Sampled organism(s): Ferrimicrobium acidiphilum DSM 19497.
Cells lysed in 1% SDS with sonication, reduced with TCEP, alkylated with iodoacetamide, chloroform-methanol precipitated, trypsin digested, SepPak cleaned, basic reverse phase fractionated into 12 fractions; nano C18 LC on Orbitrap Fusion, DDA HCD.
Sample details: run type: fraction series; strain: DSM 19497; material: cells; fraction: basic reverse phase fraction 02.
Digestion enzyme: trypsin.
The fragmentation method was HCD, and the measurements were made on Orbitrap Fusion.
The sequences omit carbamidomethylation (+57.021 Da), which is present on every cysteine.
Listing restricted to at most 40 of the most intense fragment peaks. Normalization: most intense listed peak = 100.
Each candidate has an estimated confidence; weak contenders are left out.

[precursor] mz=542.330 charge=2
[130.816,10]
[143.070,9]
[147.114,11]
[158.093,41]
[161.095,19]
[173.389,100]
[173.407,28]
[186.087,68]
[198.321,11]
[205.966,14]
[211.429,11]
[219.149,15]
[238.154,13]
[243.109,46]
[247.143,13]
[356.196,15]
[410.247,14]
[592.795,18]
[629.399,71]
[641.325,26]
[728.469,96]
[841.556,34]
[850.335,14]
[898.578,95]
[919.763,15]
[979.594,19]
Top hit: NAGLVVQAALK
How sure: 99%
Calculated mass: 1082.6448 Da; Intensity explained: 58%; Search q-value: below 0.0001; Order not fixed by the main ion series: N1-A2, V6-L10
Identified fragments: {"147.114": "y1", "629.399": "y6", "728.469": "y7", "841.556": "y8", "898.578": "y9", "186.087": "b2", "243.109": "b3", "356.196": "b4", "158.093": "a2"}